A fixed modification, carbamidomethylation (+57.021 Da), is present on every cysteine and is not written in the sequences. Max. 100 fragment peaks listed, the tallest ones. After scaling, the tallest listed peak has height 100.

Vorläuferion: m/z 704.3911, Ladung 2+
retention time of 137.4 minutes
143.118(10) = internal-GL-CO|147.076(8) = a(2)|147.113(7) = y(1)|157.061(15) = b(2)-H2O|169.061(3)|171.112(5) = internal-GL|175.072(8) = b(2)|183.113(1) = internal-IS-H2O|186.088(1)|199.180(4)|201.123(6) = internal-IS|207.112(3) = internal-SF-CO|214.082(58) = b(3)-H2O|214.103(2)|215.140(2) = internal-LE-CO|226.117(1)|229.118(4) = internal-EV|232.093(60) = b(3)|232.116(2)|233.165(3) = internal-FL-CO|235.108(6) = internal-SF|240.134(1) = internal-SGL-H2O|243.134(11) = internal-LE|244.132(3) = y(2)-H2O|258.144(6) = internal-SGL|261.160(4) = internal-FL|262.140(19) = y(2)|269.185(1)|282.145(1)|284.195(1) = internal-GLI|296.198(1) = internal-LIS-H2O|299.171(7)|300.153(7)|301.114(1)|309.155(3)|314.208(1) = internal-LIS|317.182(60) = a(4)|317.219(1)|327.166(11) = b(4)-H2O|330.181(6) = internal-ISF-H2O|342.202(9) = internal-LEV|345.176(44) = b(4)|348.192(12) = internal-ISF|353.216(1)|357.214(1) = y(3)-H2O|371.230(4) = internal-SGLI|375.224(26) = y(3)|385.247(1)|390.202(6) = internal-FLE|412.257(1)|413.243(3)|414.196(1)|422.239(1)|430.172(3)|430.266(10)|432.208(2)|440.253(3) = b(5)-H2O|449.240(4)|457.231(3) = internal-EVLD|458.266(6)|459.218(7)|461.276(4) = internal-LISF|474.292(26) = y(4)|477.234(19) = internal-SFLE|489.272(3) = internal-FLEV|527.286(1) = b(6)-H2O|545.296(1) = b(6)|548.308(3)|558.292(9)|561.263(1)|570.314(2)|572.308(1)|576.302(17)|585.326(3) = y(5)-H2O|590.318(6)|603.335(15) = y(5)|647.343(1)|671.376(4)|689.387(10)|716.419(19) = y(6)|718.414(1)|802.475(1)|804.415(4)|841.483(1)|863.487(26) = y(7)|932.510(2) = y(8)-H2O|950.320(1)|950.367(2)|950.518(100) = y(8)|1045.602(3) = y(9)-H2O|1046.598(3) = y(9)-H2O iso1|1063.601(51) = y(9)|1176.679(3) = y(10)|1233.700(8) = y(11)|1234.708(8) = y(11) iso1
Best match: SSGLISFLEVLDK (confidence 99%)
Elemental formula: C64H106N14O21 | Calculated mass: 1406.7657 Da | Precursor error: +1.4 ppm | Share of listed intensity explained: 84% | Precursor neutral mass: 1406.768 Da

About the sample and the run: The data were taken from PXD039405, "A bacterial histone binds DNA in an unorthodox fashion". Experimental condition: organism: Bdellovibrio bacteriovorus; material: cells; extract: whole cell extract; method: Q Exactive, HCD, 120 min gradient. Peptides were produced with trypsin as the protease. Note that fragmentation was by HCD.